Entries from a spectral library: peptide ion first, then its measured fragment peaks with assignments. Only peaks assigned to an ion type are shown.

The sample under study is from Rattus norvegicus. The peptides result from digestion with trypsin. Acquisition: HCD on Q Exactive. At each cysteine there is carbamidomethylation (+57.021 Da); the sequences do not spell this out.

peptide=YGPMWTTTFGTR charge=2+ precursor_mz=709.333
155.08; 13 (GP internal)
159.09; 12 (Imm-W)
175.12; 12 (y1)
201.11; 29 (PM-CO internal)
221.09; 5 (b2)
229.10; 23 (PM internal)
286.12; 6 (GPM internal)
318.14; 29 (b3)
333.19; 7 (y3)
415.18; 9 (PMW internal)
480.26; 7 (y4)
581.30; 14 (y5)
599.29; 8 (y10^2)
682.35; 35 (y6)
783.40; 94 (y7)
951.46; 7 (y8-H2O)
969.48; 100 (y8)
1100.52; 27 (y9)
1197.58; 10 (y10)
1254.59; 10 (y11)
Assignment confidence: near certain, 99%